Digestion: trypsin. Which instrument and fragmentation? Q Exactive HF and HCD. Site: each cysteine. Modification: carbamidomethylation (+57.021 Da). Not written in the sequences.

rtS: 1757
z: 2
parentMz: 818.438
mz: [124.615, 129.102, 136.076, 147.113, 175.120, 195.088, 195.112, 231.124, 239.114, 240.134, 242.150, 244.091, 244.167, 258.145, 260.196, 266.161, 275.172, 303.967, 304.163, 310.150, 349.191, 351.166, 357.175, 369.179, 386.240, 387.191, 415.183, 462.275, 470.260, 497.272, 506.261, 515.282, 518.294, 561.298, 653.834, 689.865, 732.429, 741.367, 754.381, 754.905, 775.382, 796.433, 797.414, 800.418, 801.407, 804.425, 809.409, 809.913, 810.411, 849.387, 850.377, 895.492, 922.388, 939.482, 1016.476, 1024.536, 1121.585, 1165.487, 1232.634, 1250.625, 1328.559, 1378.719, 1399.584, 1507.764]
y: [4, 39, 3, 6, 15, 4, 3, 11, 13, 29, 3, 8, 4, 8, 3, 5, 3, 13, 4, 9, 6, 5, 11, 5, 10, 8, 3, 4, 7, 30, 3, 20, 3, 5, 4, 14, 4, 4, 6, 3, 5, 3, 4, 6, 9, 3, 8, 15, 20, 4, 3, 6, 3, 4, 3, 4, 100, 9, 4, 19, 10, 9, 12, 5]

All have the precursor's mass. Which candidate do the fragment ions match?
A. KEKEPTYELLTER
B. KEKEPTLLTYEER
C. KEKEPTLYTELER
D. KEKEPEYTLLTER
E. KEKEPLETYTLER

Selected: D, KEKEPEYTLLTER. Count of matched b and y ions: 14 for A, 14 for B, 14 for C, 17 for D and 14 for E.

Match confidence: 99%
Annotated peaks: imm Y at 136.076, y1 at 175.120, b2-H2O at 240.134, b2 at 258.145, y2 at 304.163, int(EKE-H2O) at 369.179, b3 at 386.240, int(EKE) at 387.191, b4-H2O at 497.272, b4 at 515.282, y4 at 518.294, y9²⁺ at 561.298, y11²⁺ at 689.865, y6 at 732.429, b6 at 741.367, y12²⁺ at 754.381, precursor-NH3²⁺ at 809.913, precursor-NH3²⁺ isotope at 810.411, y7 at 895.492, y8 at 1024.536, y9 at 1121.585, y10-H2O at 1232.634, y10 at 1250.625, y11 at 1378.719, y12 at 1507.764